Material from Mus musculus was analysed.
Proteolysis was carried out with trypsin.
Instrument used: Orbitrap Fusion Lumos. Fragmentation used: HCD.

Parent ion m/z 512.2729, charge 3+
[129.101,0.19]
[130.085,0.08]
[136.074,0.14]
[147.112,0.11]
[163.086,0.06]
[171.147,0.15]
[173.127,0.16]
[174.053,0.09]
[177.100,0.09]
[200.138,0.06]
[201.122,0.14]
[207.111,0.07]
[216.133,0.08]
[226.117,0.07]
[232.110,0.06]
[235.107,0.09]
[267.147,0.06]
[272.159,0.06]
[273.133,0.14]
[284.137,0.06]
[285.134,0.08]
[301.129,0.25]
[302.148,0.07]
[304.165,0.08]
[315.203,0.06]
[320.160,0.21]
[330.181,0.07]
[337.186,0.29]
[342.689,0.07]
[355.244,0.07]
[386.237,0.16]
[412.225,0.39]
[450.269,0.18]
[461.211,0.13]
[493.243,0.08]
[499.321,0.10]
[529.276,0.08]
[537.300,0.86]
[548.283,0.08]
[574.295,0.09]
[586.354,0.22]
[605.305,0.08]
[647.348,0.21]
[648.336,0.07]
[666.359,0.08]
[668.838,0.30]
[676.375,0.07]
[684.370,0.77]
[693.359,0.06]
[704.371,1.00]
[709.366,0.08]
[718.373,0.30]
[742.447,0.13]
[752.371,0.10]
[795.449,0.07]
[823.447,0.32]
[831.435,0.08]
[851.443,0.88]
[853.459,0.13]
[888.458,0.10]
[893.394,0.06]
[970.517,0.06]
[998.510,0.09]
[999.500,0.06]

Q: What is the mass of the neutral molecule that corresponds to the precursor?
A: Computed: 1533.797 Da. Method: (m/z − 1.00728) × 3.

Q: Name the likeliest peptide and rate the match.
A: VVRYEGFFSLW[Trp->Kynurenin]K
Assignment confidence: 0.90
Next best: nothing close

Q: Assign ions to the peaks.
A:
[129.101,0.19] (y1-18)
[130.085,0.08] (y1-17)
[136.074,0.14] (Y immonium)
[147.112,0.11] (y1)
[163.086,0.06] (?)
[171.147,0.15] (a2)
[173.127,0.16] (SL-28 internal)
[174.053,0.09] (?)
[177.100,0.09] (?)
[200.138,0.06] (?)
[201.122,0.14] (SL internal)
[207.111,0.07] (FS-28 internal)
[216.133,0.08] (?)
[226.117,0.07] (?)
[232.110,0.06] (?)
[235.107,0.09] (FS internal)
[267.147,0.06] (?)
[272.159,0.06] (?)
[273.133,0.14] (?)
[284.137,0.06] (?)
[285.134,0.08] (?)
[301.129,0.25] (?)
[302.148,0.07] (?)
[304.165,0.08] (LW[Trp->Kynurenin] internal)
[315.203,0.06] (?)
[320.160,0.21] (y2-17)
[330.181,0.07] (?)
[337.186,0.29] (y2)
[342.689,0.07] (y5^2+)
[355.244,0.07] (b3)
[386.237,0.16] (?)
[412.225,0.39] (?)
[450.269,0.18] (y3)
[461.211,0.13] (?)
[493.243,0.08] (?)
[499.321,0.10] (?)
[529.276,0.08] (?)
[537.300,0.86] (y4)
[548.283,0.08] (VRYE internal)
[574.295,0.09] (?)
[586.354,0.22] (?)
[605.305,0.08] (?)
[647.348,0.21] (b5)
[648.336,0.07] (?)
[666.359,0.08] (y5-18)
[668.838,0.30] (y10^2+)
[676.375,0.07] (a6)
[684.370,0.77] (y5)
[693.359,0.06] (?)
[704.371,1.00] (b6)
[709.366,0.08] (y11-18^2+)
[718.373,0.30] (y11^2+)
[742.447,0.13] (?)
[752.371,0.10] (?)
[795.449,0.07] (?)
[823.447,0.32] (a7)
[831.435,0.08] (y6)
[851.443,0.88] (b7)
[853.459,0.13] (?)
[888.458,0.10] (y7)
[893.394,0.06] (?)
[970.517,0.06] (a8)
[998.510,0.09] (b8)
[999.500,0.06] (y8-18)

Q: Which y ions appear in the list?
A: y1, y2, y3, y4, y5, y6, y7, y10 and y11.

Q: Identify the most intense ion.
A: mz=704.371; ion=b6; description=the first 6 residues (VVRYEG), charge 1+

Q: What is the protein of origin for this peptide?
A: Mitochondrial 2-oxoglutarate/malate carrier protein (Slc25a11, Q9CR62), residues 269 to 280.

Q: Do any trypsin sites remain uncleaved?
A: 1 in total, after R3.